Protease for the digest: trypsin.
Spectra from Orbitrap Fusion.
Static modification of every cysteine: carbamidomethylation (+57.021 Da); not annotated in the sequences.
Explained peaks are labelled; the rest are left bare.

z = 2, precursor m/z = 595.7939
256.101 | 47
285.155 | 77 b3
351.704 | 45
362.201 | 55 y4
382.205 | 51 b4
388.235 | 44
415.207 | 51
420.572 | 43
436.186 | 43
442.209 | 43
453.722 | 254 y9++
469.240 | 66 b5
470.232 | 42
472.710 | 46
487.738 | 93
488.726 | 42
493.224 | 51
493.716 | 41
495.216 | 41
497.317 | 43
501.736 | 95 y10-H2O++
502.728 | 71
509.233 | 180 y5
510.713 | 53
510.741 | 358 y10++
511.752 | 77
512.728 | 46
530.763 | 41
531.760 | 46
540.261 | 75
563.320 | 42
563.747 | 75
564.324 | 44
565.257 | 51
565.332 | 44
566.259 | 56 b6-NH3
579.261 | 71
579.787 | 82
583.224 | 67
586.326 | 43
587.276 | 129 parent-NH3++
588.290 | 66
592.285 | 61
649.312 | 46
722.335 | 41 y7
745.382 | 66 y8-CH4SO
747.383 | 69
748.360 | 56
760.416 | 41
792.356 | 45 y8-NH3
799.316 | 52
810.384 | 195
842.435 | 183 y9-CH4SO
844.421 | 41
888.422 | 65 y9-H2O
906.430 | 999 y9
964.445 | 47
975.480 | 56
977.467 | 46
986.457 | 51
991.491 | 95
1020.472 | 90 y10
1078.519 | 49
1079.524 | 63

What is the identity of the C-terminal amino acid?
Lysine, symbol K.

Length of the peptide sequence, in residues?
A total of 12 residues.

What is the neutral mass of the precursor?
A neutral mass of 1189.573 Da follows from (m/z − 1.00728) × 2.

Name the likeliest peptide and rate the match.
AVNPSNVM(+15.99)GASK (0.99)